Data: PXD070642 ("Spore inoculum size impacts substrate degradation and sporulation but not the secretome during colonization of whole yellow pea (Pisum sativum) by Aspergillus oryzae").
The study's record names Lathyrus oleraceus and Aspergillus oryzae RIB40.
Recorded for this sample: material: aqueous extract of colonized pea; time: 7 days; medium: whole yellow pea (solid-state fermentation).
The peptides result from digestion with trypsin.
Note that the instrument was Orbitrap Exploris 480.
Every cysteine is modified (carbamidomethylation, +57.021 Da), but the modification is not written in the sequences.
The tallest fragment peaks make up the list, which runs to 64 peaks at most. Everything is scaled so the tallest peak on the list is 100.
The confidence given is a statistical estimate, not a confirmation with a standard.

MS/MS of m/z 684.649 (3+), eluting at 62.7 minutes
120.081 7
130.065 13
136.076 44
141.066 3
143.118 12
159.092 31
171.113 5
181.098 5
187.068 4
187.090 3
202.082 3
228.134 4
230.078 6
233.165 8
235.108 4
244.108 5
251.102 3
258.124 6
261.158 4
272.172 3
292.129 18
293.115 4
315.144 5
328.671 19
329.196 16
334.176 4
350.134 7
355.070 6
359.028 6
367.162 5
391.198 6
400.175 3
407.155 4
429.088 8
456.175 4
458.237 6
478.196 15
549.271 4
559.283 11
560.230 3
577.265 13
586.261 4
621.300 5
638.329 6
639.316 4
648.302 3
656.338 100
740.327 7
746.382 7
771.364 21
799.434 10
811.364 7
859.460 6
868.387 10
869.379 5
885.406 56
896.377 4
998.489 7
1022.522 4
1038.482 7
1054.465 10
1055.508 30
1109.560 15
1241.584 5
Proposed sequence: ADYQVYAWGINDPTEGPR
Probability: 99%
Modified residues: none | Chemical formula: C92H130N24O30 | Theoretical neutral mass: 2050.9385 Da | Backbone bonds with an ion: 15 of 17 | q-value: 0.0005 | Protein: Extracellular metalloproteinase NpI (NpI, Q2U1G7) | Species: Aspergillus oryzae | Cleavage: one end was not made by the enzyme | Order taken from the database: A1-D2, P17-R18
Annotation:
136.076 → immonium Y
143.118 → internal-GI-CO
159.092 → immonium W
171.113 → internal-GI
187.068 → b2
202.082 → internal-ND-CO
228.134 → internal-QV
230.078 → internal-ND
235.108 → internal-YA
244.108 → internal-WG
258.124 → internal-AW
272.172 → y2
292.129 → internal-YQ
315.144 → internal-AWG
328.671 → y6^2+
329.196 → y3
334.176 → internal-VYA
350.134 → b3
391.198 → internal-YQV
407.155 → internal-DYQ
458.237 → y4
478.196 → b4
549.271 → a5
559.283 → y5
560.230 → b5-NH3
577.265 → b5
621.300 → y11^2+
638.329 → y6-H2O
639.316 → y6-NH3
648.302 → y12-NH3^2+
656.338 → y6
740.327 → b6
771.364 → y7
811.364 → b7
868.387 → y8-NH3
885.406 → y8
998.489 → y9
1038.482 → y10-NH3
1054.465 → b9
1055.508 → y10
1241.584 → y11